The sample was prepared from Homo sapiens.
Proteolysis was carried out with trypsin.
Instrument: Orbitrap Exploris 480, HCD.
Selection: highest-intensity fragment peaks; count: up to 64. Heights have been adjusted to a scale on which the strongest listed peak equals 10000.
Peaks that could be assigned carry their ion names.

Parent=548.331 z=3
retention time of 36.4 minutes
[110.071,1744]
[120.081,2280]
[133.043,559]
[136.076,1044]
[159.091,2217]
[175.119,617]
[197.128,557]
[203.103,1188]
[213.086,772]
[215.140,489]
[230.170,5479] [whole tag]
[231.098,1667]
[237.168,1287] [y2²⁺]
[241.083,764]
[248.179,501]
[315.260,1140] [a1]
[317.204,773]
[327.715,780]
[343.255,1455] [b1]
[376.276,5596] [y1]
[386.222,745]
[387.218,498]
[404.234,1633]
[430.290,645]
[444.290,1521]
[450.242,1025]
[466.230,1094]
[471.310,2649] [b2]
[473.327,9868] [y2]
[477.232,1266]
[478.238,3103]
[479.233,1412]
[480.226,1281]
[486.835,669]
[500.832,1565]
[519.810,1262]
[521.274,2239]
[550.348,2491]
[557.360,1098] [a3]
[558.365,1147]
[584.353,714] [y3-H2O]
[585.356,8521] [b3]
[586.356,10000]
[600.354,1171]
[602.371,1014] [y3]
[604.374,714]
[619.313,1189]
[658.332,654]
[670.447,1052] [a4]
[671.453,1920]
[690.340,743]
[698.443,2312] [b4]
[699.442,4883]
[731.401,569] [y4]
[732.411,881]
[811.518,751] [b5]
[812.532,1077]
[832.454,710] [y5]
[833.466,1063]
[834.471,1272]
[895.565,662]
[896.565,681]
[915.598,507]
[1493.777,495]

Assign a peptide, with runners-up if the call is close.
  [TMT6plex]-IQNILTEEPK[TMT6plex] (near certain, 99%)

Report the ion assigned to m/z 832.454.
It is y5 at m/z 832.454: the last 5 residues (TEEPK), charge 1+.

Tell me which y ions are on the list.
y1, y2, y3, y4 and y5.

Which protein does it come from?
Serum paraoxonase/arylesterase 1 (PON1, P27169), residues 307 to 316.